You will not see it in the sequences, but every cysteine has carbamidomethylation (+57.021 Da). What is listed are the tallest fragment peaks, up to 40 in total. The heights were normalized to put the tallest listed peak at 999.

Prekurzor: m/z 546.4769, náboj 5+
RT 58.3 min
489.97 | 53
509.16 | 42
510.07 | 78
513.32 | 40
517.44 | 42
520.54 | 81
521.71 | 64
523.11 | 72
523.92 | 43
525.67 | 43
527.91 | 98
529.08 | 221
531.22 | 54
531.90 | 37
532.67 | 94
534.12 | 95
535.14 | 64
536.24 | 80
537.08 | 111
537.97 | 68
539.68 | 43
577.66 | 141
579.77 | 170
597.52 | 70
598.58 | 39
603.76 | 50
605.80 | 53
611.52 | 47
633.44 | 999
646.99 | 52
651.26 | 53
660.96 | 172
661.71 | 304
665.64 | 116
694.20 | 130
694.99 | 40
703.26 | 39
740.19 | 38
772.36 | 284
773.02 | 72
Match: AQSKPHVGDENVHHYQLHIDLYK (confidence 0.99)
Mods: none; Formula: C122H182N36O36; Calculated monoisotopic mass: 2727.3517 Da; Mass error: -1.3 ppm; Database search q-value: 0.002; Organism: Saccharomyces cerevisiae
Fragment ions:
y5-H2O	633.44
y10²⁺	665.64
y17³⁺	694.20
y19³⁺	772.36

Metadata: The sample originates from Saccharomyces cerevisiae. Conditions of this sample: material: mother cells; treatment: alpha-factor synchronization; time: one cell cycle after G1 release; fraction: fraction 15. Enzymatic digestion was performed using trypsin. Run on LTQ Orbitrap. Fragment m/z values are accurate only to about 0.5.